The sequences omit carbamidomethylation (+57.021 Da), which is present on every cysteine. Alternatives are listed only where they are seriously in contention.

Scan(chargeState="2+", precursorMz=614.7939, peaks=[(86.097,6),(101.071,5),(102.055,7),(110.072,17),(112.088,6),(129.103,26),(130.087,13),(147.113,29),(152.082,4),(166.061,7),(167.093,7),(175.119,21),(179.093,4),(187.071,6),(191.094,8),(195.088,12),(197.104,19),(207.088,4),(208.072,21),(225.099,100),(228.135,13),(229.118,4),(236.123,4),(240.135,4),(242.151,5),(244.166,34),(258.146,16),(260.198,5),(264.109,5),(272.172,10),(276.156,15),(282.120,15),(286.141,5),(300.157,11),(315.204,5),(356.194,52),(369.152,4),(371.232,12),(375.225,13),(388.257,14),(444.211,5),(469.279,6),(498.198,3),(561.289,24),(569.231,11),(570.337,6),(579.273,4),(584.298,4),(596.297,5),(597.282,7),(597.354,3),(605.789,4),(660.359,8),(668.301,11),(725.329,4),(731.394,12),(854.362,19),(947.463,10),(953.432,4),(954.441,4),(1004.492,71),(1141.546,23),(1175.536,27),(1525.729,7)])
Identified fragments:
y1+: 147.113
y2+: 276.156
y3+: 375.225
y5+: 561.289
y6+: 660.359
y7+: 731.394
y9+: 947.463
y10+: 1004.492
y11+: 1141.546
b2+: 225.099
b3+: 282.120
b4+: 369.152
b5+: 498.198
b6+: 569.231
b7+: 668.301
b8+: 725.329
b9+: 854.362
b10+: 953.432
y1-H2O+: 129.103
y1-NH3+: 130.087
y2-H2O+: 258.146
b2-H2O+: 207.088
b3-H2O+: 264.109
a2+: 197.104
precursor-H2O++: 605.789
int(HG-CO): 167.093
int(GE): 187.071
int(HG): 195.088
int(AVG): 228.135
int(EV): 229.118
int(VGE): 286.141
int(EAV): 300.157
E immonium: 102.055
H immonium: 110.072
b10+ isotope: 954.441
Candidate: SHGSEAVGEVEK (0.99)
PTMs: none
Calculated monoisotopic mass: 1227.5731 Da
Precursor error: +0.1 ppm
Cleavages seen: 11 of 11
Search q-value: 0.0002
Protein match: Hypervirulence associated protein TUDOR domain-containing protein (SRIMR7_14905, A0ABY3Z0E9)
Measured neutral mass: 1227.573 Da

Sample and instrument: The analysed material came from Streptomyces rimosus subsp. rimosus. Glass-bead lysis in ammonium bicarbonate, trifluoroethanol, DTT/iodoacetamide, trypsin digestion, SepPak cleanup; nanoLC C18 67 min gradient on Q Exactive Plus, data-dependent top 10 HCD; MaxQuant label-free quantification. The proteins had been digested by trypsin. Multiply charged fragments may be listed at their singly charged m/z, since the data were charge-deconvoluted.